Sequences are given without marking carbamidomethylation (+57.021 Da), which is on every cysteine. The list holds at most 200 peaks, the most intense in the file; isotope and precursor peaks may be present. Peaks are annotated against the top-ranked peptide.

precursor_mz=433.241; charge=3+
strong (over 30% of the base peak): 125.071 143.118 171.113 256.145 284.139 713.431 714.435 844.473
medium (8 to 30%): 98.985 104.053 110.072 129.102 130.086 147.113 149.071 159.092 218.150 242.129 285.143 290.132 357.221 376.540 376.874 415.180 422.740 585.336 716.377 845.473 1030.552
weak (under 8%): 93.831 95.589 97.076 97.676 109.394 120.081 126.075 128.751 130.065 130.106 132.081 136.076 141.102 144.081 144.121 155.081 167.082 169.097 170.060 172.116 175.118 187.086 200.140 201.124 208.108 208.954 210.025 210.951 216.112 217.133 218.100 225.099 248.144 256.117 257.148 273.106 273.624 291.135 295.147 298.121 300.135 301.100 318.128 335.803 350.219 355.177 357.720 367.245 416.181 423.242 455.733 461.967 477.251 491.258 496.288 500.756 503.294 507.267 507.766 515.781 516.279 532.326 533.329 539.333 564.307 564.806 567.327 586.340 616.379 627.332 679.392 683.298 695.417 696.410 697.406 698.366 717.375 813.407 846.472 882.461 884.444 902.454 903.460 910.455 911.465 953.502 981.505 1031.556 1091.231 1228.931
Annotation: 147.11 = y1 +K; 218.15 = y2 +A; 503.29 = y4 +RE; 616.38 = y5 +L; 713.43 = y6 +P; 357.22 = y6^2; 844.47 = y7 +M; 422.74 = y7^2; 1030.55 = y8 +W; 515.78 = y8^2; 564.31 = y9^2 +P; 376.54 = y9^3; 171.11 = b2 +VA; 129.10 = y1-H2O; 130.09 = y1-NH3; 200.14 = y2-H2O; 201.12 = y2-NH3; 695.42 = y6-H2O; 696.41 = y6-NH3; 507.27 = y8-NH3^2; 143.12 = a2; 141.10 = internal AP-CO; 169.10 = internal AP; 256.15 = internal PW-CO; 284.14 = internal PW; 290.13 = internal WM-CO; 318.13 = internal WM; 355.18 = internal APW; 367.25 = internal PLR; 415.18 = internal PWM; 496.29 = internal PLRE; 567.33 = internal PLREA; 104.05 = immonium M; 159.09 = immonium W; 130.11 = y1-H2O+i; 144.12 = a2+i; 172.12 = b2+i; 257.15 = internal PW-CO+i; 285.14 = internal PW+i; 291.14 = internal WM-CO+i; 357.72 = y6^2+i; 376.87 = y9^3+i; 416.18 = internal PWM+i; 423.24 = y7^2+i; 507.77 = y8-NH3^2+i; 516.28 = y8^2+i; 564.81 = y9^2+i; 714.44 = y6+i; 845.47 = y7+i; 846.47 = y7+2i; 1031.56 = y8+i
Assignment: VAPWMPLREAK
Reliability: very strong
Not ruled out: none
Modifications: none
Monoisotopic mass: 1296.7013 Da
Explained intensity: 75%
Cleavages seen: 8 of 10
Stretches of unproven order: V1-A2, R8-E9

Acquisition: The study covers Leishmania tarentolae and Trypanosoma cruzi cruzi. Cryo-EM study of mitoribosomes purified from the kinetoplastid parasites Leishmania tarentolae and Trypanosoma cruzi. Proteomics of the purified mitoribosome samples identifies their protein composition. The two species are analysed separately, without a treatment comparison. Digestion was done with trypsin. Fragmentation was carried out by HCD, with Q Exactive as the instrument.